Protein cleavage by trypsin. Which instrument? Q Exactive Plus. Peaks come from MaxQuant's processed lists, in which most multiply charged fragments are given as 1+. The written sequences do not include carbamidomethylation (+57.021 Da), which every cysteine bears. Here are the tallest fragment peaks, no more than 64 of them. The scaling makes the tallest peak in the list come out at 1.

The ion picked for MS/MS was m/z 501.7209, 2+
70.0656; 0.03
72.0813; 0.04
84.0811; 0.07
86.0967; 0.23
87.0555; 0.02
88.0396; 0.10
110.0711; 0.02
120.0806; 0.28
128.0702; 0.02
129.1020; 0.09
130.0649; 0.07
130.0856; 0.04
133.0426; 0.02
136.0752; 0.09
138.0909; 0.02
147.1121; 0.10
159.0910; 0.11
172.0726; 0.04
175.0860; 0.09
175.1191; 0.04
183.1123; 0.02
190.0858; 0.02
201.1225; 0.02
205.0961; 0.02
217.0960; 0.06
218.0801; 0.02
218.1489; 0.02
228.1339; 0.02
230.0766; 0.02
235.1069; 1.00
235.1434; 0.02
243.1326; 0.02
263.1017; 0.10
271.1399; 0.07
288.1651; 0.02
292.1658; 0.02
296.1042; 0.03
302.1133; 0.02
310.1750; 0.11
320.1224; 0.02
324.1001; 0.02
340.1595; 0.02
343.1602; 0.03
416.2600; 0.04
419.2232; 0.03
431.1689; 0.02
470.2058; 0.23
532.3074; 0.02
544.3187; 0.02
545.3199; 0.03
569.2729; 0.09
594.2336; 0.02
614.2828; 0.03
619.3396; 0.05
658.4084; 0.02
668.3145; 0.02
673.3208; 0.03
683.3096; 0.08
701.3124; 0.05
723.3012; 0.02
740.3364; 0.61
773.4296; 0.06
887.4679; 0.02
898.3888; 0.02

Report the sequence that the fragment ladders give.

Precursor at m/z 501.7209 and 2+, hence neutral mass 1001.427 Da.

Starting from water plus a proton (19.018), the y series reads from the C-terminus:
y1 147.1121: +128.0943 = K
y2 310.1750: +163.0629 = Y
y3 470.2058: +160.0308 = C(+57.02)
y4 569.2729: +99.0671 = V
y5 683.3096: +114.0367 = N
y6 740.3364: +57.0268 = G
Gap from the last y ion to MH+: 262.10 = a gap that fits D + F, or M + M (order open)

b series, N-terminal residue first, counted from a proton (1.007):
b2 263.1017: +262.0944 = a gap that fits D + F, or M + M (order open)
b3 320.1224: +57.0207 = G

Combined: [262.0944 Da]GNVCYK. These steps give only the mass of each gap.

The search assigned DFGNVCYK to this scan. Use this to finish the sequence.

262.0944 Da is DF, whose residues add up to 262.095.
The whole peptide comes to 1001.428 Da, against 1001.427 measured.

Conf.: 99%
Peak annotations: a2 = 235.1069 | y6 = 740.3364 | imm F = 120.0806 | y3 = 470.2058 | y2 = 310.1750 | b2 = 263.1017 | a1 = 88.0396 | y1 = 147.1121 | y1-H2O = 129.1020 | y4 = 569.2729 | imm Y = 136.0752 | y5 = 683.3096 | imm K-NH3 = 84.0811 | internal-GNV = 271.1399 | internal-GN = 172.0726 | imm V = 72.0813 | y1-NH3 = 130.0856 | internal-CY-CO = 296.1042 | internal-GNVC = 431.1689 | imm N = 87.0555 | imm C(cam) = 133.0426 | b3 = 320.1224 | y2-H2O = 292.1658 | internal-CY = 324.1001 | b3-H2O = 302.1133 | internal-FG = 205.0961